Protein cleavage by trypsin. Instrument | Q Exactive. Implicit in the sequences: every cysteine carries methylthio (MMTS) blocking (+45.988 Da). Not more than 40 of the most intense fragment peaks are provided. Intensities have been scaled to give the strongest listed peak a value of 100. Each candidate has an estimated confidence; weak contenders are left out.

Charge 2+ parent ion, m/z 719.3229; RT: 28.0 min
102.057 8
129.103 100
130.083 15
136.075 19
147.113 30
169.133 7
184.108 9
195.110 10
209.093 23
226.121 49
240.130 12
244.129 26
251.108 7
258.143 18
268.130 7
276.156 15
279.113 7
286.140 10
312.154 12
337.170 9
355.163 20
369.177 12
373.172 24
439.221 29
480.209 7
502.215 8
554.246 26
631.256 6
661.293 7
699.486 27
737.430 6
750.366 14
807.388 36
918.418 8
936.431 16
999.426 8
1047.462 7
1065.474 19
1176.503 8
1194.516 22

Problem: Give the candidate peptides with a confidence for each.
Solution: DKEEEGPVDYEK
Posterior probability: 0.99

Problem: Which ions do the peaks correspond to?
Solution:
- 129.10: y(1)-H2O
- 136.08: immonium Y
- 147.11: y(1)
- 226.12: b(2)-H2O
- 244.13: b(2)
- 258.14: y(2)-H2O
- 276.16: y(2)
- 312.15: internal PVD
- 355.16: b(3)-H2O
- 369.18: internal GPVD
- 373.17: b(3)
- 439.22: y(3)
- 502.22: b(4)
- 554.25: y(4)
- 631.26: b(5)
- 750.37: y(6)
- 807.39: y(7)
- 918.42: y(8)-H2O
- 936.43: y(8)
- 999.43: b(9)
- 1047.46: y(9)-H2O
- 1065.47: y(9)
- 1176.50: y(10)-H2O
- 1194.52: y(10)

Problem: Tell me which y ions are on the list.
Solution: y1, y2, y3, y4, y6, y7, y8, y9 and y10.

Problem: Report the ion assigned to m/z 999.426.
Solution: m/z 999.426 is due to b(9), that is, the first 9 residues (DKEEEGPVD), charge 1+.

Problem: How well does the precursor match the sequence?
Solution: Taking 719.3226 as the calculated m/z, the error equals +0.4 ppm.